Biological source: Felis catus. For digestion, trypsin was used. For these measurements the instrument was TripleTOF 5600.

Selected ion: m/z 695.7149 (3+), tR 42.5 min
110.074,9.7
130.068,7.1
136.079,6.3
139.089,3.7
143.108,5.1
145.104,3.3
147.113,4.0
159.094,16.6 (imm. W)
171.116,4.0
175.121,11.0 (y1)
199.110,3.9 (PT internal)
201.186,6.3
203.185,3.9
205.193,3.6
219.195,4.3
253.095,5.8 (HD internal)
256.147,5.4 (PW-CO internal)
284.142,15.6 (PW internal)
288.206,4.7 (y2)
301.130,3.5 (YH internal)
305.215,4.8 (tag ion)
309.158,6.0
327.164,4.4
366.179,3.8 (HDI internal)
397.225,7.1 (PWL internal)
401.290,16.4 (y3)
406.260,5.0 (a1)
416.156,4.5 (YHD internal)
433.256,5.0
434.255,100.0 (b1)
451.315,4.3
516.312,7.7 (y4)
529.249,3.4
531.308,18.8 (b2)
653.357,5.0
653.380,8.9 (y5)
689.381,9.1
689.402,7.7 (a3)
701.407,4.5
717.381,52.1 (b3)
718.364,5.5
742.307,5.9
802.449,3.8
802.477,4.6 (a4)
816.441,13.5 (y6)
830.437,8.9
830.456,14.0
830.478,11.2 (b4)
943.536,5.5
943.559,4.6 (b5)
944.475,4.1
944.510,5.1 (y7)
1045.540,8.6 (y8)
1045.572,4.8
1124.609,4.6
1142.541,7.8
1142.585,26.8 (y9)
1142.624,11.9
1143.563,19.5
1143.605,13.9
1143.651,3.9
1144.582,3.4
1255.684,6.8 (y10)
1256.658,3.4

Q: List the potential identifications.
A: [+304.2054]-EPWLLPTQYHDIIR
How sure: high

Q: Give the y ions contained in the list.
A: y1, y2, y3, y4, y5, y6, y7, y8, y9 and y10.

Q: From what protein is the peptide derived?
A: Glucosidase II alpha subunit (GANAB, A0ABI8ARR4), residues 685 to 698.